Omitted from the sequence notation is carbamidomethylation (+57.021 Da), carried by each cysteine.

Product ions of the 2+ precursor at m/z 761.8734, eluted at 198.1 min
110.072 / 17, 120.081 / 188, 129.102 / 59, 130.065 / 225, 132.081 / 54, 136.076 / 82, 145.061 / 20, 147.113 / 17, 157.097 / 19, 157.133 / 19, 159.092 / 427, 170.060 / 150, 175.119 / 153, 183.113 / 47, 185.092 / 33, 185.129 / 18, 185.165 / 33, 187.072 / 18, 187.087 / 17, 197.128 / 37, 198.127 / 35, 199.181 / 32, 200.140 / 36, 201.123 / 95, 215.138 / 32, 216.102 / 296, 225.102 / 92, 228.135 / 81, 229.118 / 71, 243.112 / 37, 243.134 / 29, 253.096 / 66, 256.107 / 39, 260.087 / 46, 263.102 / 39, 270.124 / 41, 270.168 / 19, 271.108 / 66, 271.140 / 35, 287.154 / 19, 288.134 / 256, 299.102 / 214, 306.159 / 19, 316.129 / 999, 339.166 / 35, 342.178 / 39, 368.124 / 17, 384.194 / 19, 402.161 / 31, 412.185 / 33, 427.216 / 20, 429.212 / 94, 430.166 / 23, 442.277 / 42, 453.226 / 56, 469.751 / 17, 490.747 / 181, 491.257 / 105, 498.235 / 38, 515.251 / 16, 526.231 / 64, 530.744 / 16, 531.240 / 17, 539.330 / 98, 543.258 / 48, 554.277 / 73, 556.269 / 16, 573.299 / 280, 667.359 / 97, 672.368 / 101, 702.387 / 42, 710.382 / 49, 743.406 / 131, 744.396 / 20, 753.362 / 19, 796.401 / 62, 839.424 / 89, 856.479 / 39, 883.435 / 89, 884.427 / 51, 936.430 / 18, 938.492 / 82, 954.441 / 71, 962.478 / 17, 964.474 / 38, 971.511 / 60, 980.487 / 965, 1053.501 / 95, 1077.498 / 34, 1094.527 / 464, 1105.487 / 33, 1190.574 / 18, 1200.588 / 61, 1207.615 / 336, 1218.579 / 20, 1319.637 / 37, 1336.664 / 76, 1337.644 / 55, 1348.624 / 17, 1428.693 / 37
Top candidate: WEINPSELTFMR
Probability correct: 0.99
Mods: none
Molecular formula: C69H103N17O20S
Monoisotopic mass: 1521.7286 Da
Precursor mass error: +2.4 ppm
Organism: Homo sapiens
Measured neutral mass: 1521.732 Da
Residues the ladder does not order: none
Peak annotations:
- Imm-F, 120.081
- int(PS-28), 157.097
- Imm-W, 159.092
- y1, 175.119
- int(PS), 185.092
- int(LT-18), 197.128
- int(IN-28), 200.140
- int(LT), 215.138
- int(IN), 228.135
- int(EI), 243.134
- a2, 288.134
- y2, 306.159
- b2, 316.129
- int(PSEL), 427.216
- b3, 429.212
- y3, 453.226
- y8^2, 490.747
- b4-17, 526.231
- b4, 543.258
- y4, 554.277
- y5, 667.359
- precursor-17^2, 753.362
- y6, 796.401
- y7, 883.435
- y8-18, 962.478
- y8, 980.487
- y9-17, 1077.498
- y9, 1094.527
- y10, 1207.615
- y11-17, 1319.637
- y11, 1336.664
- b11, 1348.624
Likely interfering peptide: LREPVDEVFDLDLAVPETAR, 3+, precursor 762.07. Ions: y5 573.299, y6 672.368, b6 710.382, y7 743.406, b7 839.424, b8 938.492, y9 971.511, b10 1200.588, b12 1428.693

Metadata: The sample was obtained from Homo sapiens. Experimental condition: material: peripheral blood mononuclear cell nuclear extract; treatment: none (nuclear proteome); extract: nuclear extract, FASP digest; method: label-free, SAX fractionation; fraction: SAX pH 3. Proteins were cut into peptides with trypsin. Tandem mass spectra were obtained by HCD.